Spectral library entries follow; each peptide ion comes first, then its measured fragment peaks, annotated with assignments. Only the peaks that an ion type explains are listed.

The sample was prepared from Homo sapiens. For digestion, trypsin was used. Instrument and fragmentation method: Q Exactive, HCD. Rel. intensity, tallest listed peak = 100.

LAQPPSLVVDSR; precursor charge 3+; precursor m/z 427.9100
101.071: 12 Imm-Q
157.134: 9 a(2)+
158.093: 3 y(1)-NH3+
175.119: 6 y(1)+
185.092: 3 internal PS
185.129: 9 b(2)+
200.103: 3 internal AQ
238.626: 3 y(4)++
245.124: 5 y(2)-NH3+
262.151: 100 y(2)+
264.134: 14 internal PPS-H2O
282.145: 14 internal PPS
313.187: 7 b(3)+
377.178: 34 y(3)+
395.229: 9 internal PPSL
410.240: 4 b(4)+
476.246: 56 y(4)+
485.273: 8 y(9)++
494.295: 4 internal PPSLV
575.315: 33 y(5)+
594.323: 8 b(6)+
679.416: 3 a(7)+
688.396: 4 y(6)+
689.398: 8 b(7)-H2O+
707.409: 19 b(7)+
775.433: 5 y(7)+
872.478: 5 y(8)+
ID confidence: almost certain